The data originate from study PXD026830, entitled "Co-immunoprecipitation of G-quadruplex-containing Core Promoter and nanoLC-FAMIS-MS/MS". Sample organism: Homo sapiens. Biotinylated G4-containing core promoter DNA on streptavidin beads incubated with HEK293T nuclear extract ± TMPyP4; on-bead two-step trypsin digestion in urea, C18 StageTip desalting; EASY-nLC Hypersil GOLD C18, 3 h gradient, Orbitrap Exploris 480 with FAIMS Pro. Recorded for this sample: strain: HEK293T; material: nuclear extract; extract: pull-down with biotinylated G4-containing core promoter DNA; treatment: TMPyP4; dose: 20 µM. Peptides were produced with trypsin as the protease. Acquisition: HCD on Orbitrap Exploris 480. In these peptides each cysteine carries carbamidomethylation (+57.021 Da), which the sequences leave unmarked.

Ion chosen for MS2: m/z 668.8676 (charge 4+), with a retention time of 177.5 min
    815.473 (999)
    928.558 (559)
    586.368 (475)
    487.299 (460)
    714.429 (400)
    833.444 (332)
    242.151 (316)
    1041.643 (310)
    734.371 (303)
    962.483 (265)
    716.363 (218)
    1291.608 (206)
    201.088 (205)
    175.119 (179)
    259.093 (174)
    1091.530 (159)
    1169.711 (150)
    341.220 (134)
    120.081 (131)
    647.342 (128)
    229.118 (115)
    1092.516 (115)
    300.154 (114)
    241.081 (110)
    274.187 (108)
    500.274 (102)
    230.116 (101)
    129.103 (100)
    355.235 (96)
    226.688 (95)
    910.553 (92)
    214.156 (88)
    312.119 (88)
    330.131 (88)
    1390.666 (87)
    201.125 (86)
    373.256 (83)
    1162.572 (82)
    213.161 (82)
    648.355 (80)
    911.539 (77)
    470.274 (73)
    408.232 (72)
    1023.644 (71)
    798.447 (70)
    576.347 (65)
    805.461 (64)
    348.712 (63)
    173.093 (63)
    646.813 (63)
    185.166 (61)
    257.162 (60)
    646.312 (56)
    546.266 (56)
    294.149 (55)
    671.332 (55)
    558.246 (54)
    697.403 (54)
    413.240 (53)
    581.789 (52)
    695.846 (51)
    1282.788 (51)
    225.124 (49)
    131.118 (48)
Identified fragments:
175.119 → y1 +R
274.187 → y2 +V
373.256 → y3 +V
487.299 → y4 +N
586.368 → y5 +V
714.429 → y6 +Q
815.473 → y7 +T
928.558 → y8 +L
1041.643 → y9 +I
1169.711 → y10 +Q
1282.788 → y11 +L
500.274 → b4
647.342 → b5 +F
734.371 → b6 +S
833.444 → b7 +V
962.483 → b8 +E
1091.530 → b9 +E
546.266 → b9++
1162.572 → b10 +A
581.789 → b10++
1291.608 → b11 +E
646.312 → b11++
1390.666 → b12 +V
695.846 → b12++
257.162 → y2-NH3
470.274 → y4-NH3
697.403 → y6-NH3
798.447 → y7-NH3
910.553 → y8-H2O
911.539 → y8-NH3
1023.644 → y9-H2O
576.347 → y10-H2O++
716.363 → b6-H2O
173.093 → internal-EA-CO
185.166 → internal-VL-CO
201.088 → internal-EA
201.125 → internal-VE-CO
213.161 → internal-VL
214.156 → internal-LQ-CO
229.118 → internal-VE
230.116 → internal-TQ
241.081 → internal-EE-H2O
242.151 → internal-LQ
259.093 → internal-EE
300.154 → internal-AEV
312.119 → internal-EEA-H2O
330.131 → internal-EEA
341.220 → internal-VLQ
355.235 → internal-LQI
413.240 → internal-AEVL
120.081 → imm F
646.813 → b11++ isotope
Ranked matches:
  KLEEFSVEEAEVLQILTQVNVVR (almost certain)
Monoisotopic mass: 2671.4432 Da
Species: Homo sapiens
Observed mass: 2671.441 Da
Residues whose order the peaks leave open: K1-E4